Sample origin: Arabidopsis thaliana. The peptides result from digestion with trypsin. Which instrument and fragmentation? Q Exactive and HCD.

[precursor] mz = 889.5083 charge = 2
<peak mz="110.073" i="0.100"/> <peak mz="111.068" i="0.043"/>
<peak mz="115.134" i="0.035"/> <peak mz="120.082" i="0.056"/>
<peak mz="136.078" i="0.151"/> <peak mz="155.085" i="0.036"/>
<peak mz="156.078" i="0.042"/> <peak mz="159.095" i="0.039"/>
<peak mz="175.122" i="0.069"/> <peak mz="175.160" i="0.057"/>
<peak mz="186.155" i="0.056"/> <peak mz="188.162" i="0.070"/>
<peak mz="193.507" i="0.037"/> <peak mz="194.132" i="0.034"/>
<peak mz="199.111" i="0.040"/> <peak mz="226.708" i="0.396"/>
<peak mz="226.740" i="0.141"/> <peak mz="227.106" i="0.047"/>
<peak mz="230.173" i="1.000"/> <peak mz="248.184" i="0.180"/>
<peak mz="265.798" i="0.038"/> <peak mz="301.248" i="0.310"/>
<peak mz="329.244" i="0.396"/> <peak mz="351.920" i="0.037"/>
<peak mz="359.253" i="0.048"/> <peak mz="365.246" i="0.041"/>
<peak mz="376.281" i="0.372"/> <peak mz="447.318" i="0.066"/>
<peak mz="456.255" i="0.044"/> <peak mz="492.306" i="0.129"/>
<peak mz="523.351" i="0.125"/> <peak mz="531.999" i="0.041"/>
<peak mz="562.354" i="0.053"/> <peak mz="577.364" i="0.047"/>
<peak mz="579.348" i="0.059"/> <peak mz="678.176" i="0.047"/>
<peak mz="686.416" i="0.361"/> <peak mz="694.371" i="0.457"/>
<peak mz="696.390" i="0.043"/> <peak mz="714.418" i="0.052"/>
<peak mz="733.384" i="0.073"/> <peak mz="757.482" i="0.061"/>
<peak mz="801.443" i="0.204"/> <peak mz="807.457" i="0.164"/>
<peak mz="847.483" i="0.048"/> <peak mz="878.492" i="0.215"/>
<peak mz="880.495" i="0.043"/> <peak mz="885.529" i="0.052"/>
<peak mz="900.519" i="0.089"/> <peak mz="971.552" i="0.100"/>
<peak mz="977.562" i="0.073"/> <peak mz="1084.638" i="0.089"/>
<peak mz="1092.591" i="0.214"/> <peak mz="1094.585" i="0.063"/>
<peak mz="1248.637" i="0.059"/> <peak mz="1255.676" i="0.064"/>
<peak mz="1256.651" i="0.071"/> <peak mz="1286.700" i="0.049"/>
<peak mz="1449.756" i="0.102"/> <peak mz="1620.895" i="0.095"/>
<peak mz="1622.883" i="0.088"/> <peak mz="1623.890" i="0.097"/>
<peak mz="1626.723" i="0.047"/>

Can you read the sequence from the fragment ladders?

Given a precursor m/z of 889.5083 and a charge of 2+, the neutral mass equals 1777.002 Da.

y series (read from the C-terminus; start 19.018, water plus a proton):
y1 376.281: +357.263 = K(+229.16)
y2 523.351: +147.070 = F
y3 686.416: +163.065 = Y
y4 801.443: +115.027 = D
y5 900.519: +99.076 = V
y6 971.552: +71.033 = A
y7 1084.638: +113.086 = L/I
y9 1286.700: +202.062 = a gap, perhaps A + M, or D + S
y10 1449.756: +163.056 = Y
The gap from the last y ion to the whole peptide (MH+) is 328.25, which corresponds to V with the terminal +229.16

b ladder (N-terminus first), start = proton (1.007):
b1 329.244: +328.237 = V with the terminal +229.16
b2 492.306: +163.062 = Y
b3 579.348: +87.042 = S
b4 694.371: +115.023 = D
b5 807.457: +113.086 = L/I
b6 878.492: +71.035 = A
b7 977.562: +99.070 = V
b8 1092.591: +115.029 = D
From: last b ion; to: whole peptide (MH+ - H2O); difference: 667.41 = a gap that this step does not resolve

Match = (tmt)-VYSDLAVDYFK(tmt), mass (calc.) = 1776.970 Da. The steps do not tell L from I, so the letters chosen there are not shown by the ladders.

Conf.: almost certain
Peaks accounted for: Imm-F = 120.082, Imm-Y = 136.078, whole tag = 230.173, a1+ = 301.248, b1+ = 329.244, y1-NH3+ = 359.253, y1+ = 376.281, b2+ = 492.306, y2+ = 523.351, b3+ = 579.348, y3+ = 686.416, b4+ = 694.371, y4+ = 801.443, b5+ = 807.457, b6+ = 878.492, prec-H2O++ = 880.495, y5+ = 900.519, y6+ = 971.552, b7+ = 977.562, y7+ = 1084.638, b8+ = 1092.591, y9+ = 1286.700, y10+ = 1449.756